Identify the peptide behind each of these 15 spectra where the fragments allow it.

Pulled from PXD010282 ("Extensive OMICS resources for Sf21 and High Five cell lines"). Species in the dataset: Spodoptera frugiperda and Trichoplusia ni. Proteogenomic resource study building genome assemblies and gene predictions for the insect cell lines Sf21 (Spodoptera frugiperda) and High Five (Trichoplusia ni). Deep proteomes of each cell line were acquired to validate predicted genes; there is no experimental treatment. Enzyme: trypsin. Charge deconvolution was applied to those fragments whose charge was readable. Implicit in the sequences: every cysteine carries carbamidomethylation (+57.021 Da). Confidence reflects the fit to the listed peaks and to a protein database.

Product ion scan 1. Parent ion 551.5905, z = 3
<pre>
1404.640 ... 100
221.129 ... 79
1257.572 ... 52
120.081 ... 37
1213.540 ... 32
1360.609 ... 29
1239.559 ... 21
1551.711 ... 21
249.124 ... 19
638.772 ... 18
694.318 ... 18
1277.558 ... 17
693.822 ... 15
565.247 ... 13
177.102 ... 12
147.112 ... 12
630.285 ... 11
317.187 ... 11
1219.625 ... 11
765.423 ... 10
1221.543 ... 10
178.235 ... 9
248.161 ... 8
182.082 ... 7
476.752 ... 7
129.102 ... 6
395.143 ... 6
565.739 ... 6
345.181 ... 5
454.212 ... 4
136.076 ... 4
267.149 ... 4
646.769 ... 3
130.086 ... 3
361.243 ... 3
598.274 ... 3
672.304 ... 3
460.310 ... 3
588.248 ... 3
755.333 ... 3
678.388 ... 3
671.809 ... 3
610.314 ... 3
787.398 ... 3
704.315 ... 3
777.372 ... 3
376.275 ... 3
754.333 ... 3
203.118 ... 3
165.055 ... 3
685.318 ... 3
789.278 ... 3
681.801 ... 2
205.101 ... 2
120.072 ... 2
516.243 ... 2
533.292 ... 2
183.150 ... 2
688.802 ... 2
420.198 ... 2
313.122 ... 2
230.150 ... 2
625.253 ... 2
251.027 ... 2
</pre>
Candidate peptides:
* TFFPEEVSSMVLTK, carrying a calcium ion in place of two protons (+37.947 Da) at an undetermined site - fairly high, 90%
Identified fragments:
147.112: y1
248.161: y2
361.243: y3
460.310: y4
678.388: y6
765.423: y7
516.243: y9²⁺
1257.572: y11
1404.640: y12
1551.711: y13
249.124: b2
789.278: b6
129.102: y1-H2O
130.086: y1-NH3
230.150: y2-H2O
1239.559: y11-H2O
693.822: y12-H2O²⁺
694.318: y12-NH3²⁺
221.129: a2
120.081: F immonium

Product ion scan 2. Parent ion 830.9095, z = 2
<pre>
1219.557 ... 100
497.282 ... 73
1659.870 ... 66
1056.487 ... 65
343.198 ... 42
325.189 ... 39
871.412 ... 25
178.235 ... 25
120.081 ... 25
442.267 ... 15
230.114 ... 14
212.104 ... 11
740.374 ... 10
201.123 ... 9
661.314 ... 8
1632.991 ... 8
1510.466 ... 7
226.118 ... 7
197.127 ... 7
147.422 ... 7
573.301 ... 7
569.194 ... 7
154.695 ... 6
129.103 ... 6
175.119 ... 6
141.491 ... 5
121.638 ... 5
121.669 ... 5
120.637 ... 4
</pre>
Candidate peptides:
* [Carbamyl]-VSLVYGQMNEPPGAR - fairly high, 85%
Precursor error: +0.3 ppm
Bond coverage: 8 of 14
Order not fixed by the main ion series: V1-S2, G6-Q7, N9-E10, P11-A14
Identified fragments:
175.119: y1
497.282: y5
740.374: y7
871.412: y8
1056.487: y10
1219.557: y11
230.114: b2
343.198: b3
442.267: b4
212.104: b2-H2O
325.189: b3-H2O
201.123: internal-SL
226.118: internal-PGA

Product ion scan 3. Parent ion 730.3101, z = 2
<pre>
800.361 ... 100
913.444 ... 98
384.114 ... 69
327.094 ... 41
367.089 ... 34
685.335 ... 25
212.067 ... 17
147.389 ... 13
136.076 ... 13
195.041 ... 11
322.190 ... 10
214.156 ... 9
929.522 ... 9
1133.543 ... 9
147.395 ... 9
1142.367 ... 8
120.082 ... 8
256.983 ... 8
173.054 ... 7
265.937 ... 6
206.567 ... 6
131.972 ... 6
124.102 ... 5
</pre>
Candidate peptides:
* N[Ammonia-loss]NDGYIDYAEFR - very low, 35%
* NN[Ammonia-loss]DGYIDYAEFR - very low, 35%
Identified fragments for the leading candidate:
322.190: y2
685.335: y5
800.361: y6
913.444: y7
1133.543: y9
212.067: b2
327.094: b3
384.114: b4
195.041: b2-NH3
367.089: b4-NH3
120.082: F immonium
136.076: Y immonium

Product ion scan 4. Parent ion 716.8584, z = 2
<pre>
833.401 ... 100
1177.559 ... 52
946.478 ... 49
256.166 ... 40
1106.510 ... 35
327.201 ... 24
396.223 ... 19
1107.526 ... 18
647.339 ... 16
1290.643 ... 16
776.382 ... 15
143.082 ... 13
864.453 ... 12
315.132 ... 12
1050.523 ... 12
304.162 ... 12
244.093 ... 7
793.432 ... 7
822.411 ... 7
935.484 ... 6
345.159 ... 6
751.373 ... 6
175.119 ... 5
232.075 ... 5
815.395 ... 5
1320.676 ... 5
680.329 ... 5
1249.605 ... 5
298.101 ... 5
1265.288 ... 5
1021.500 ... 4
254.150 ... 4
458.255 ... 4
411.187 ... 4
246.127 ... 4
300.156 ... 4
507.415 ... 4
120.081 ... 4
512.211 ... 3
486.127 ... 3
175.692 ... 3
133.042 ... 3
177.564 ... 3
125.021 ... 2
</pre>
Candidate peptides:
* [Carbamyl]-VIACIGETLEER - fairly high, 85%
Precursor error: -0.4 ppm
Bond coverage: 9 of 11
Order not fixed by the main ion series: T8-E10
Identified fragments:
175.119: y1
304.162: y2
647.339: y5
776.382: y6
833.401: y7
946.478: y8
1106.510: y9
1177.559: y10
1290.643: y11
143.082: b1
256.166: b2
327.201: b3
815.395: y7-H2O
232.075: internal-AC
300.156: internal-IGE
345.159: internal-IAC
133.042: C(cam) immonium

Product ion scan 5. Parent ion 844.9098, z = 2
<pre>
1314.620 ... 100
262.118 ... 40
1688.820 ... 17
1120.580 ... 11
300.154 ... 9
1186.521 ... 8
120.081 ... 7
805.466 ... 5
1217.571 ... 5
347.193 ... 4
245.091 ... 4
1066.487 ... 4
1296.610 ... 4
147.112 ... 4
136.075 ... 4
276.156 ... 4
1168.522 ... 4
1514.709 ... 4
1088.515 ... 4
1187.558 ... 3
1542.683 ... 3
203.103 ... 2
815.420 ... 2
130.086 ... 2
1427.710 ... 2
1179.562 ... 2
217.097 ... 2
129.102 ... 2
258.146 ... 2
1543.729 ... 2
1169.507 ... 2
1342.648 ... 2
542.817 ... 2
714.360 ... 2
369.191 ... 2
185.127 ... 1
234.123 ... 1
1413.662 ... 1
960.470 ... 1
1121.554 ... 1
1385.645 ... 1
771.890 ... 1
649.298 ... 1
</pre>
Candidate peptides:
* FNIPEQSVELYAEK and a sodium ion in place of a proton (+21.982 Da), position not fixed by the fragments - fairly high, 90%
Identified fragments:
147.112: y1
276.156: y2
347.193: y3
960.470: y8
1088.515: y9
1217.571: y10
1314.620: y11
1427.710: y12
714.360: y12²⁺
262.118: b2
1066.487: b9
1179.562: b10
1342.648: b11
1413.662: b12
1542.683: b13
129.102: y1-H2O
130.086: y1-NH3
258.146: y2-H2O
1296.610: y11-H2O
649.298: y11-NH3²⁺
245.091: b2-NH3
234.123: a2
1514.709: a13
1688.820: p
120.081: F immonium
136.075: Y immonium

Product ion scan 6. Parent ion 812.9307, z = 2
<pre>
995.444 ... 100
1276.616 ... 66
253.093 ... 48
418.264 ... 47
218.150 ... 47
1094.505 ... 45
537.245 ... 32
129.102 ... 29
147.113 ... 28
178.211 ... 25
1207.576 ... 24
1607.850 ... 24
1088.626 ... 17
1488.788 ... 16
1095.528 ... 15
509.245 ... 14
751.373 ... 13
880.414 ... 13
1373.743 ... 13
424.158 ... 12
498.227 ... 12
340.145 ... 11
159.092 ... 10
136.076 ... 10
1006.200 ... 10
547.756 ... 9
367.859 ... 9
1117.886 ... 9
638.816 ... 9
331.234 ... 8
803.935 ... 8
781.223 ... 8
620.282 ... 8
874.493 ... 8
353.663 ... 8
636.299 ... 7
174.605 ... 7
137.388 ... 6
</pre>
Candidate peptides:
* HN[Deamidated]GNITLEDVISIAK - high, 98%
Precursor error: +0.0 ppm
Bond coverage: 11 of 14
Order not fixed by the main ion series: H1-N2, G3-N4, T6-L7
Identified fragments:
147.113: y1
218.150: y2
331.234: y3
418.264: y4
874.493: y8
1088.626: y10
253.093: b2
424.158: b4
537.245: b5
751.373: b7
880.414: b8
995.444: b9
498.227: b9²⁺
1094.505: b10
547.756: b10²⁺
1207.576: b11
129.102: y1-H2O
620.282: b6-H2O
1276.616: b12-H2O
638.816: b12-H2O²⁺
509.245: a5
803.935: p-H2O²⁺

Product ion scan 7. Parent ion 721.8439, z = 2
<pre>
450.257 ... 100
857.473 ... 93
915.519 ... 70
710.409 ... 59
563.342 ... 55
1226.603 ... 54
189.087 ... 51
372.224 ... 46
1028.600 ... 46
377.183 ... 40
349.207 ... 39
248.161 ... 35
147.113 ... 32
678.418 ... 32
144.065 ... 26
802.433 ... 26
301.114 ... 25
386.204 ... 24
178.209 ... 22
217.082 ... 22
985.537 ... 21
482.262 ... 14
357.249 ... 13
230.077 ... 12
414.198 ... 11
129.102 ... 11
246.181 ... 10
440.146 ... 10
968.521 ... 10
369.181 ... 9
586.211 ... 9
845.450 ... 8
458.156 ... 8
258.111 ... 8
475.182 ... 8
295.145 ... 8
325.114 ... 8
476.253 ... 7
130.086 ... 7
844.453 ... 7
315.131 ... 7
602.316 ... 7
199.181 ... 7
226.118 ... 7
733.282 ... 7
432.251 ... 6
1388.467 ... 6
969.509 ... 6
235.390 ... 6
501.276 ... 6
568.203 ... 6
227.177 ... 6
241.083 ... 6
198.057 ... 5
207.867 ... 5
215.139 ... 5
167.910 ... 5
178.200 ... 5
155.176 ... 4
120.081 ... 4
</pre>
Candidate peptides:
* DTN[Ammonia-loss]GSQFFITTTK - medium, 70%
Identified fragments:
147.113: y1
248.161: y2
349.207: y3
450.257: y4
563.342: y5
710.409: y6
857.473: y7
985.537: y8
1226.603: y11
217.082: b2
458.156: b5
586.211: b6
733.282: b7
129.102: y1-H2O
130.086: y1-NH3
432.251: y4-H2O
968.521: y8-NH3
440.146: b5-H2O
568.203: b6-H2O
189.087: a2
215.139: internal-IT
295.145: internal-FF
120.081: F immonium

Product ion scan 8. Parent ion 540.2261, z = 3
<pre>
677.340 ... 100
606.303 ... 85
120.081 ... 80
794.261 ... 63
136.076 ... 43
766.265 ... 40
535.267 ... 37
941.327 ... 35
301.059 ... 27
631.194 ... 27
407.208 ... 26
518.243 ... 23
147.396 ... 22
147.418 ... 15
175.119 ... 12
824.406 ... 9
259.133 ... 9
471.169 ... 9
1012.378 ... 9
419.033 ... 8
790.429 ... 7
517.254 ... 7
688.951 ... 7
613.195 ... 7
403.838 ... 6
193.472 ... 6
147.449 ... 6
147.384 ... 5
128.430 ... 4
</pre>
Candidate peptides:
* DMHSCYFAAQTMR via the M+1 peak - high, 99%
Bond coverage: 8 of 12
Order not fixed by the main ion series: D1-S4, T11-M12
Identified fragments:
175.119: y1
407.208: y3
535.267: y4
606.303: y5
677.340: y6
824.406: y7
471.169: b4
631.194: b5
794.261: b6
941.327: b7
517.254: y4-H2O
518.243: y4-NH3
259.133: y4-H2O²⁺
766.265: a6
120.081: F immonium
136.076: Y immonium

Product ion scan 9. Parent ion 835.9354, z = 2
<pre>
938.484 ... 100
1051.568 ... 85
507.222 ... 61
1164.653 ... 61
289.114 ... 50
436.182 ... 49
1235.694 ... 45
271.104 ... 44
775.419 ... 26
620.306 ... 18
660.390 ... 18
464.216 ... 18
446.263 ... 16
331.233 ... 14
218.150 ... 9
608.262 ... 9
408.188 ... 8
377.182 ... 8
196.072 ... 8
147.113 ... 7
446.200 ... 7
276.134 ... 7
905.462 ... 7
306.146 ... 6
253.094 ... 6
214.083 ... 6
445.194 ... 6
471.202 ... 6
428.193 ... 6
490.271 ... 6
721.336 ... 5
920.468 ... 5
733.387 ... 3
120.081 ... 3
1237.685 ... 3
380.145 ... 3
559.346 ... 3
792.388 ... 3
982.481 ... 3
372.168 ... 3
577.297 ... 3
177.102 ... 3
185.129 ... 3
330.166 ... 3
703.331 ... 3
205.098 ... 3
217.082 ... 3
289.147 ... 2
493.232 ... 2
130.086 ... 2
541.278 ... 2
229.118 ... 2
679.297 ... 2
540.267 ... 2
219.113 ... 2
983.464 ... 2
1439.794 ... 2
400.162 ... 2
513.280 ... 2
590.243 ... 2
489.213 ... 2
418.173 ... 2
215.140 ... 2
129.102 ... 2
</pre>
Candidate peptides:
* [Carbamyl]-STGFALIYDTLDLAK - fairly high, 90%
Precursor error: -0.0 ppm
Bond coverage: 13 of 14
Order not fixed by the main ion series: S1-T2
Identified fragments:
147.113: y1
218.150: y2
331.233: y3
446.263: y4
559.346: y5
660.390: y6
775.419: y7
938.484: y8
1051.568: y9
1164.653: y10
1235.694: y11
1439.794: y13
289.114: b3
436.182: b4
507.222: b5
620.306: b6
733.387: b7
129.102: y1-H2O
130.086: y1-NH3
920.468: y8-H2O
214.083: b2-H2O
271.104: b3-H2O
418.173: b4-H2O
489.213: b5-H2O
408.188: a4
177.102: internal-GF-CO
185.129: internal-AL
205.098: internal-GF
215.140: internal-TL
217.082: internal-DT
219.113: internal-FA
229.118: internal-LD
276.134: internal-GFA
306.146: internal-TGF
330.166: internal-DTL
377.182: internal-TGFA
380.145: internal-YDT
445.194: internal-DTLD
493.232: internal-IYDT
120.081: F immonium

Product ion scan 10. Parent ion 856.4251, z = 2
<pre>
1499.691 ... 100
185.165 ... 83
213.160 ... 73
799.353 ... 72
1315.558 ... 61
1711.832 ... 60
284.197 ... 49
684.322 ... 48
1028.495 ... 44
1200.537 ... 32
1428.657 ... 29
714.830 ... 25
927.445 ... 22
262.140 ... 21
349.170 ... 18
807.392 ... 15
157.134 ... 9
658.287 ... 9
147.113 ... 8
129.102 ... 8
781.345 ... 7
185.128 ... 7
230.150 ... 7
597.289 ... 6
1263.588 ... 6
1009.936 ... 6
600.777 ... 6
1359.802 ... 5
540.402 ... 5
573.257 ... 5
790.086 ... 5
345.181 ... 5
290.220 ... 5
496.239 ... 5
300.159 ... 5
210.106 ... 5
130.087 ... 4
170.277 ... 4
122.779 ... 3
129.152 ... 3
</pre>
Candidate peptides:
* VIALDGDTKN[Deamidated]STFSDK - high, 99%
Precursor error: +2.6 ppm
Bond coverage: 13 of 15
Order not fixed by the main ion series: V1-I2, G6-D7
Identified fragments:
147.113: y1
262.140: y2
349.170: y3
496.239: y4
597.289: y5
684.322: y6
799.353: y7
927.445: y8
1028.495: y9
1200.537: y11
600.777: y11²⁺
1315.558: y12
658.287: y12²⁺
1428.657: y13
714.830: y13²⁺
1499.691: y14
213.160: b2
284.197: b3
129.102: y1-H2O
130.087: y1-NH3
781.345: y7-H2O
185.165: a2
1711.832: p
157.134: internal-IA-CO
185.128: internal-IA
230.150: internal-TK

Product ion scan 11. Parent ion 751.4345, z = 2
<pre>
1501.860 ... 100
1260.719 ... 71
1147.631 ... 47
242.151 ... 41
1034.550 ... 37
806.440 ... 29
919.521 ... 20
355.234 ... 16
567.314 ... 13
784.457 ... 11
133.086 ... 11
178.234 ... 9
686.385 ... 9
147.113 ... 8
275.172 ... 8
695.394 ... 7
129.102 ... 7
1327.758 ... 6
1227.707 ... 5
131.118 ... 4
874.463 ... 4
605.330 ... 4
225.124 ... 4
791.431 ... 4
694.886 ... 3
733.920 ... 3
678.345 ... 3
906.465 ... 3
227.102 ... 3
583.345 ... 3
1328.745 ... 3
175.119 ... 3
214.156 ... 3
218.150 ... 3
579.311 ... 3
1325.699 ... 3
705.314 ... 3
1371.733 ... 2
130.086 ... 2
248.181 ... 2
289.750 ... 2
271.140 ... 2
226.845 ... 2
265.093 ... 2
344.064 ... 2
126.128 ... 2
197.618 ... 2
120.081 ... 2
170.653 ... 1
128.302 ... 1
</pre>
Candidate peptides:
* IQLLDLPGIIEGAK and a sodium ion in place of a proton (+21.982 Da), position not fixed by the fragments - fairly high, 90%
Identified fragments:
147.113: y1
218.150: y2
275.172: y3
806.440: y8
919.521: y9
1034.550: y10
1147.631: y11
1260.719: y12
694.886: y13²⁺
242.151: b2
355.234: b3
583.345: b5
1227.707: b11
129.102: y1-H2O
130.086: y1-NH3
686.385: y13-NH3²⁺
225.124: b2-NH3
214.156: a2
1501.860: p

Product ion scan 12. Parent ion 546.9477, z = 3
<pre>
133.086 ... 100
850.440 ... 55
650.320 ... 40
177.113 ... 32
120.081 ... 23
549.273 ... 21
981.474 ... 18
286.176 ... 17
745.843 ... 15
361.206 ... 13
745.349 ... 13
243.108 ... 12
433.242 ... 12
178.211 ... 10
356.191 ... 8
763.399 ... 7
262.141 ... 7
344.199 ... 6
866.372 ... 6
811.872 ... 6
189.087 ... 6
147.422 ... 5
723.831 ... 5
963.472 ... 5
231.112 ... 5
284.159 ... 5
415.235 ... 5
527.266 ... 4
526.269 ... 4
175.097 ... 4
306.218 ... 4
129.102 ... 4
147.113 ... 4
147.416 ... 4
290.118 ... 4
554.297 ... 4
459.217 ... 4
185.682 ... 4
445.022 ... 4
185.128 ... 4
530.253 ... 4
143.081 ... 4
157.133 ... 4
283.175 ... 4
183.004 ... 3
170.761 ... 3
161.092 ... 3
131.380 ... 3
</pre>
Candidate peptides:
* STIGGQIMSLTGMVDK via the M+1 peak - high, 99%
Bond coverage: 9 of 15
Order not fixed by the main ion series: S1-T2, I3-I7, G12-M13
Identified fragments:
147.113: y1
262.141: y2
361.206: y3
549.273: y5
650.320: y6
763.399: y7
850.440: y8
981.474: y9
189.087: b2
129.102: y1-H2O
963.472: y9-H2O
284.159: b3-H2O
526.269: b6-H2O
161.092: a2
243.108: internal-GGQ
290.118: internal-TGM
356.191: internal-IGGQ

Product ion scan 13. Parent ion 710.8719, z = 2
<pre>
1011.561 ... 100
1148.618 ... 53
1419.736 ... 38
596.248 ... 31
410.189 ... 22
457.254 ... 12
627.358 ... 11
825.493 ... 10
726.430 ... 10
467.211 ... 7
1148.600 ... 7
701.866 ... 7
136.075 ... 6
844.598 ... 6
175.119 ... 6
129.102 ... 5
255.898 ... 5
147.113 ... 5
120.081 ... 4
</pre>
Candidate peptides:
* [Formyl]-MLHGEVVAVGPGAR - fairly high, 90%
Precursor error: -0.0 ppm
Bond coverage: 8 of 13
Order not fixed by the main ion series: M1-L2, A8-V9, G10-A13
Identified fragments:
175.119: y1
457.254: y5
627.358: y7
726.430: y8
825.493: y9
1011.561: y11
1148.618: y12
410.189: b3
467.211: b4
596.248: b5
701.866: p-H2O²⁺

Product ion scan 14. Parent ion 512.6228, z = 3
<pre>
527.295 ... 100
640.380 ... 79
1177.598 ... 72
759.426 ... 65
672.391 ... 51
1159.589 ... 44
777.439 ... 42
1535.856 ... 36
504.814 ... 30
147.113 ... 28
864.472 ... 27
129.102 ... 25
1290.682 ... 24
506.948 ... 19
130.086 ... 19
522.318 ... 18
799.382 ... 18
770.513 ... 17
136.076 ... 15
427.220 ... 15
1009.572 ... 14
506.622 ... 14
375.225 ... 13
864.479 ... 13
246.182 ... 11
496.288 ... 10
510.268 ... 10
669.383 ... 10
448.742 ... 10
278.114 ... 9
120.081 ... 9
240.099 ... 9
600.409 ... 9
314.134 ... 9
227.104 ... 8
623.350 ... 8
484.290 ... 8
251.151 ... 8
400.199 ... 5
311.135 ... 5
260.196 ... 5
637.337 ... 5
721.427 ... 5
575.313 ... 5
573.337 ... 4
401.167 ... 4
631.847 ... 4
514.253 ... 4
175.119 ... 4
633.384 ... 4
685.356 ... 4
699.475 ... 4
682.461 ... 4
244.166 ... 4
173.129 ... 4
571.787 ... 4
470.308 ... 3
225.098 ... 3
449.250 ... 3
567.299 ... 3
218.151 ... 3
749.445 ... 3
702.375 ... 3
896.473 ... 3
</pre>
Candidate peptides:
* [Carbamyl]-RVIDLHSPSEIVK - fairly high, 90%
Precursor error: -0.1 ppm
Bond coverage: 7 of 12
Order not fixed by the main ion series: R1-D4, P8-E10
Identified fragments:
147.113: y1
246.182: y2
672.391: y6
759.426: y7
448.742: y8²⁺
1009.572: y9
527.295: b4
640.380: b5
777.439: b6
864.472: b7
1177.598: b10
1290.682: b11
129.102: y1-H2O
130.086: y1-NH3
496.288: y9-H2O²⁺
510.268: b4-NH3
623.350: b5-NH3
1159.589: b10-H2O
637.337: b11-NH3²⁺
749.445: a6
506.622: p-H2O³⁺
506.948: p-NH3³⁺
1535.856: p
225.098: internal-HS
251.151: internal-LH
314.134: internal-PSE
401.167: internal-SPSE
427.220: internal-PSEI

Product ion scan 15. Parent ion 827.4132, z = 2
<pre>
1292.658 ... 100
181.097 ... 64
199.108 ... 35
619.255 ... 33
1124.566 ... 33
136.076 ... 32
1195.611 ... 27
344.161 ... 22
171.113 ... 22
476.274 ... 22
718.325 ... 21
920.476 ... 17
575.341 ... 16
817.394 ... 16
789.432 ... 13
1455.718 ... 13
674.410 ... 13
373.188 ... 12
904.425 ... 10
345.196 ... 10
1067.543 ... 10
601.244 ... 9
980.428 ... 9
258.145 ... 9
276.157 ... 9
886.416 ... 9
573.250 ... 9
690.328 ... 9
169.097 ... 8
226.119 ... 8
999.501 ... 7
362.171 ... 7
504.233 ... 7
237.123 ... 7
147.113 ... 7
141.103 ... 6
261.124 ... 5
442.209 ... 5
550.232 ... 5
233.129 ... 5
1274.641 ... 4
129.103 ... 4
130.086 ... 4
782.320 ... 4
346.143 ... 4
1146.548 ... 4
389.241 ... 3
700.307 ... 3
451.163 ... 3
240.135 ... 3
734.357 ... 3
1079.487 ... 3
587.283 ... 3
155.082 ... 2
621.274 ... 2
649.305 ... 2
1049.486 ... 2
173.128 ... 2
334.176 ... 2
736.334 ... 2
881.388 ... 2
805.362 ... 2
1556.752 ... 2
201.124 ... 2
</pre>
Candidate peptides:
* PTYPAGFMDVVSIEK - high, 99%
Precursor error: -0.1 ppm
Bond coverage: 14 of 14
Order not fixed by the main ion series: none
Identified fragments:
147.113: y1
276.157: y2
389.241: y3
476.274: y4
575.341: y5
674.410: y6
789.432: y7
920.476: y8
1067.543: y9
1124.566: y10
1195.611: y11
1292.658: y12
1455.718: y13
1556.752: y14
199.108: b2
362.171: b3
587.283: b6
734.357: b7
980.428: b9
1079.487: b10
129.103: y1-H2O
130.086: y1-NH3
258.145: y2-H2O
1274.641: y12-H2O
181.097: b2-H2O
344.161: b3-H2O
171.113: a2
334.176: a3
141.103: internal-PA-CO
169.097: internal-PA
173.128: internal-SI-CO
201.124: internal-SI
226.119: internal-PAG
233.129: internal-YP-CO
261.124: internal-YP
346.143: internal-MDV
373.188: internal-PAGF
451.163: internal-GFMD
619.255: internal-PAGFMD
136.076: Y immonium